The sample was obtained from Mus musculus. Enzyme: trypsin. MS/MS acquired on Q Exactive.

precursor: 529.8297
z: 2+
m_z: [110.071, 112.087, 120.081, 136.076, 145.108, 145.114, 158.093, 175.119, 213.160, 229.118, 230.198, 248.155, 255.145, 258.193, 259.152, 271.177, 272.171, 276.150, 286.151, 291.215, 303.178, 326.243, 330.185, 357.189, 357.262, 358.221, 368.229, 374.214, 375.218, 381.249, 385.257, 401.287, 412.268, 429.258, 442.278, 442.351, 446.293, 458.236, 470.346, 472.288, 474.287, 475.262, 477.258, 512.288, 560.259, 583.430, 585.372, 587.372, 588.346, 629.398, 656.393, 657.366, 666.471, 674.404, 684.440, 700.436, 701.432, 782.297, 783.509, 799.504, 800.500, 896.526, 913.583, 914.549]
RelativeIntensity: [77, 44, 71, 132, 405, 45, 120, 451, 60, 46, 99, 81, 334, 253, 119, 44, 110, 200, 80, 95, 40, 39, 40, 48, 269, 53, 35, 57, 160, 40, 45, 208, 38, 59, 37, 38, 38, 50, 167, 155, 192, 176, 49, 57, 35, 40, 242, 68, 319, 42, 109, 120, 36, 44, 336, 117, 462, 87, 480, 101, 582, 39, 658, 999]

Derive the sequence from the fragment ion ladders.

Neutral precursor mass: 1057.645 Da, from m/z 529.8297 at charge 2+.

y series from the C-terminal end, starting value H2O + H+ (19.018):
y1 175.119: +156.101 = R
y2 272.171: +97.052 = P
y3 385.257: +113.086 = L/I
y4 472.288: +87.031 = S
y5 585.372: +113.084 = L/I
y6 684.440: +99.068 = V
y7 783.509: +99.069 = V
End of the y ladder to MH+: 275.14 = M with the terminal +144.10

In the b series, reading runs from the N-terminus and begins at a proton (1.007):
b1 276.150: +275.143 = M with the terminal +144.10
b2 375.218: +99.068 = V
b3 474.287: +99.069 = V
b4 587.372: +113.085 = L/I
b5 674.404: +87.032 = S
From the final b ion to the whole peptide (MH+ minus water): 366.24 = residues left unassigned

For the matched peptide, (+144.10)-MVVLSLPR, the calculated mass is 1057.644 Da. Note that the steps do not separate L from I.

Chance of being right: 99%
Assigned peaks: 175.119 -> y1+, 272.171 -> y2+, 385.257 -> y3+, 472.288 -> y4+, 585.372 -> y5+, 684.440 -> y6+, 783.509 -> y7+, 276.150 -> b1+, 375.218 -> b2+, 474.287 -> b3+, 587.372 -> b4+, 674.404 -> b5+, 158.093 -> y1-NH3+, 255.145 -> y2-NH3+, 368.229 -> y3-NH3+, 656.393 -> b5-H2O+, 248.155 -> a1+, 446.293 -> a3+, 112.087 -> imm(R-NH3), 145.108 -> tag ion